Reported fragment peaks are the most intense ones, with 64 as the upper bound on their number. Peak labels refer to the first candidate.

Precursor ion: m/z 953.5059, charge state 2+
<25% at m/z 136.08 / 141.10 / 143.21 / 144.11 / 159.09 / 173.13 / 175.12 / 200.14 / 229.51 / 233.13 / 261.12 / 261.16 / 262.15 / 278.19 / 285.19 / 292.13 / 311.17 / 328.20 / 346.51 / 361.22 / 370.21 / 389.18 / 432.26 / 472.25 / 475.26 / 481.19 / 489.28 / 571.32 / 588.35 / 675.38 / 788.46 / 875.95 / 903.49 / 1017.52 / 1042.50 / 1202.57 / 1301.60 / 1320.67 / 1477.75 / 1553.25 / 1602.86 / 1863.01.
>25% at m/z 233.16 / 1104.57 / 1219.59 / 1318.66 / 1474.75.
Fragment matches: 175.12 is y1; 262.15 is y2; 361.22 is y3; 475.26 is y4; 675.38 is y6; 788.46 is y7; 903.49 is y8; 1017.52 is y9; 1104.57 is y10; 1219.59 is y11; 1474.75 is y14; 261.16 is b2; 432.26 is b3; 489.28 is b4; 588.35 is b5; 1318.66 is b12; 1202.57 is y11-NH3; 472.25 is b4-NH3; 571.32 is b5-NH3; 233.16 is a2; 285.19 is int(IK[+43.0058]); 328.20 is int(K[+43.0058]GV)
Interpretation: FIK[+43.0058]GVVDSNDLSLNVSR, probability 90%
Molecular formula: C82H136N24O28
Calculated mass: 1904.9956 Da
Precursor mass error: +0.9 ppm
Intensity explained: 74%
Bond coverage: 15 of 16
Taxon: Pseudomonas aeruginosa

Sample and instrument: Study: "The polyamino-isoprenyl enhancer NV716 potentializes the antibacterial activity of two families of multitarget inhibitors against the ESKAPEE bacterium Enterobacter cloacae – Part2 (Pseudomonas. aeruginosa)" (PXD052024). Species sampled: Pseudomonas aeruginosa BWHPSA046. Conditions of this sample: strain: PAO1; material: total cell lysate; extract: streptavidin enrichment of desthiobiotin-clicked proteins. The protease here was trypsin. The instrument was Q Exactive Plus. Multiply charged fragments may be listed at their singly charged m/z, since the data were charge-deconvoluted.